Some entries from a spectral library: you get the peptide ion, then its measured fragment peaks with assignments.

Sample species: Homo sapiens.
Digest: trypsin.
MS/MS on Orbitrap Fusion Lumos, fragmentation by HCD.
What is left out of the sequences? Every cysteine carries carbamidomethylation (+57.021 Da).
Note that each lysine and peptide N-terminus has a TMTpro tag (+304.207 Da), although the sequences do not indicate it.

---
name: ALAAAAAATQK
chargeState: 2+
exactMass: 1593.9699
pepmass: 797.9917
mz: [1504.95, 1439.86, 1437.85, 1434.84, 1433.84, 1432.84, 1420.82, 1417.80, 1416.81, 1365.81, 1290.78, 1219.74, 1177.65, 1144.66, 1131.65, 1126.66, 1106.65, 1061.62, 1035.62, 1016.61, 998.60, 964.65, 964.58, 946.59, 929.09, 915.56, 893.54, 861.51, 844.52, 822.50, 788.98, 775.98, 773.49, 765.98, 751.47, 733.44, 702.45, 680.43, 648.35, 647.41, 645.40, 633.39, 631.41, 588.38, 579.38, 560.37, 532.38, 520.31, 489.34, 451.32, 419.30, 396.71, 392.25, 388.29, 376.25, 348.26, 305.21, 233.18, 232.18, 230.17, 219.28, 178.42, 178.41, 178.41]
i: [1, 18, 10, 14, 14, 4, 1, 1, 1, 3, 2, 6, 1, 2, 1, 2, 7, 2, 6, 2, 1, 1, 7, 1, 2, 8, 7, 1, 11, 9, 2, 2, 10, 2, 7, 1, 9, 8, 2, 1, 1, 3, 10, 1, 4, 10, 1, 3, 10, 11, 1, 1, 1, 3, 12, 2, 6, 2, 1, 6, 1, 2, 2, 100]
ann: [null, null, null, null, null, null, null, null, null, null, null, "y10", null, "b10", null, "b10-18", "y9", null, "y8", "b9", "b9-18", null, "y7", null, null, "b8", "y6", null, "b7", "y5", "precursor-18^2", null, "b6", null, "y4", null, "b5", "y3", null, null, null, null, "b4", null, "y2", "b3", "a3", null, "b2", "y1", null, null, null, null, "b1", "a1", "cleaved tag", null, null, null, null, null, null, null]
Posterior probability: 99%